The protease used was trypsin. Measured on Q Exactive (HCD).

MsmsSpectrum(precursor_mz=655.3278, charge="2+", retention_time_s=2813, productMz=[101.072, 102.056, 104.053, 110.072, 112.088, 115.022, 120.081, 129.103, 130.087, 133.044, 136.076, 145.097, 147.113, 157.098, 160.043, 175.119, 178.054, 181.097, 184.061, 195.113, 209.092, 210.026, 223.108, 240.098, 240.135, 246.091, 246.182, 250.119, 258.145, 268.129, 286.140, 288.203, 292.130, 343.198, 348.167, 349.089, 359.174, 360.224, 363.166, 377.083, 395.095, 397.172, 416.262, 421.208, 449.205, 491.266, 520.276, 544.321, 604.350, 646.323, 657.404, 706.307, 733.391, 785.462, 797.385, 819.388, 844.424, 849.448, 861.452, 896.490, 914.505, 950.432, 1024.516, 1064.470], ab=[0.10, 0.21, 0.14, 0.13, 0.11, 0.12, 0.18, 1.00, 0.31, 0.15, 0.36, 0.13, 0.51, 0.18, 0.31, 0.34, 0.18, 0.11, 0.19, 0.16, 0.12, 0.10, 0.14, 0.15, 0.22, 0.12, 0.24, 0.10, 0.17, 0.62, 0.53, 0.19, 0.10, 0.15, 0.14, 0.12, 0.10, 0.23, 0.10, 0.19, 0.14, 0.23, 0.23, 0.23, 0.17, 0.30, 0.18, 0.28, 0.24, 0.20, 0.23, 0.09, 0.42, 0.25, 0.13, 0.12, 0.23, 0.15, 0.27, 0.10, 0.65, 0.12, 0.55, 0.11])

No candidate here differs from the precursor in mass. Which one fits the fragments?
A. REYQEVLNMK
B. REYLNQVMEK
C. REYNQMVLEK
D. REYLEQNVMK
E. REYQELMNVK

REYQELMNVK, choice E.

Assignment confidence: very likely
Peaks accounted for:
mz,ion
129.103,y1-H2O
1024.516,y8
147.113,y1
733.391,y6
136.076,immonium Y
130.087,y1-NH3
491.266,y4
861.452,y7
604.350,y5
246.182,y2
844.424,y7-NH3
360.224,y3
102.056,immonium E
646.323,precursor-H2O++
343.198,y3-NH3
104.053,immonium M
950.432,b7
1064.470,b8
112.088,immonium R-NH3
359.174,int. LMN
101.072,immonium Q
706.307,b5